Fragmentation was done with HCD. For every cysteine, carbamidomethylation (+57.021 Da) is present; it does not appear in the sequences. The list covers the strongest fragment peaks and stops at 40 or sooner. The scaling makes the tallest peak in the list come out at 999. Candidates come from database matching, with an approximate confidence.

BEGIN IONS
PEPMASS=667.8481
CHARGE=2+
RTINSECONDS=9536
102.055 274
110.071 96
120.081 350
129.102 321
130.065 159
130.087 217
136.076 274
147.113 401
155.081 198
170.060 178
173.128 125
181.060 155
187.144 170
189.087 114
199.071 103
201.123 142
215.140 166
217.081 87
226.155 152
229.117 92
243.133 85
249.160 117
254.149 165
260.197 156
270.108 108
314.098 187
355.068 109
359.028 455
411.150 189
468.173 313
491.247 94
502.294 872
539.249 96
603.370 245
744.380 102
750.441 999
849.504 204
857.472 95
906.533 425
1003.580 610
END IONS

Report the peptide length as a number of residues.
A total of 12 residues.

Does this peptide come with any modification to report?
No reportable modification.

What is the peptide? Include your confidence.
ESDPGVFTELIK, near certain, 99%

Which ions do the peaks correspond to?
a1 102.06; imm(F) 120.08; y1-18 129.10; y1-17 130.09; y1 147.11; int PG 155.08; a2 189.09; b2-18 199.07; int EL-28 215.14; b2 217.08; int EL 243.13; int PGV 254.15; y2 260.20; int DPG 270.11; b3-18 314.10; b4-18 411.15; b5-18 468.17; int FTEL 491.25; y9^2 502.29; y5 603.37; y6 750.44; y7 849.50; y8 906.53; y9 1003.58

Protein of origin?
Ubiquitin carboxyl-terminal hydrolase isozyme L5 (UCHL5, Q9Y5K5), residues 12 to 23.